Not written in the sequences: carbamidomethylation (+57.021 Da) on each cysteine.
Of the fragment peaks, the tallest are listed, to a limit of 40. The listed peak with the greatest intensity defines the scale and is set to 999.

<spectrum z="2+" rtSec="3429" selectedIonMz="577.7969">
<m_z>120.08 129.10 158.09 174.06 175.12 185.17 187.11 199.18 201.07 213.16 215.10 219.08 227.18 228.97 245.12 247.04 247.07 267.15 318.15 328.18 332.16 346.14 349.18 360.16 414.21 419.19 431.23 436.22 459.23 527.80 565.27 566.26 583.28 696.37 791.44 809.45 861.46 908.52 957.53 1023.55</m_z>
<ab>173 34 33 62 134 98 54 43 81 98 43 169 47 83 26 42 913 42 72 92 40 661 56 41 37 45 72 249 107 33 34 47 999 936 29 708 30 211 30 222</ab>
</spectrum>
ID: MDVLIFSSSR
Estimated confidence: very high
Modified residues: none | Monoisotopic mass: 1153.5801 Da | Precursor error: -0.8 ppm | Explained intensity: 93% | Measured neutral mass: 1153.579 Da | Stretches of unproven order: none
Peak assignments: 175.12 = y1+, 349.18 = y3+, 436.22 = y4+, 583.28 = y5+, 696.37 = y6+, 809.45 = y7+, 908.52 = y8+, 1023.55 = y9+, 247.07 = b2+, 346.14 = b3+, 459.23 = b4+, 158.09 = y1-NH3+, 245.12 = y2-NH3+, 332.16 = y3-NH3+, 419.19 = y4-NH3+, 565.27 = y5-H2O+, 566.26 = y5-NH3+, 791.44 = y7-H2O+, 219.08 = a2+, 318.15 = a3+, 431.23 = a4+, 185.17 = internal-VL-CO, 187.11 = internal-DV-CO, 199.18 = internal-LI-CO, 213.16 = internal-VL, 215.10 = internal-DV, 227.18 = internal-LI, 328.18 = internal-DVL, 120.08 = Imm-F

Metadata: Conditions of this sample: organism: Metallosphaera javensis; material: whole cells; treatment: none (host monoculture). The peptides come from proteins digested with trypsin. The measurements used Orbitrap Exploris 480 as the mass spectrometer and HCD for fragmentation.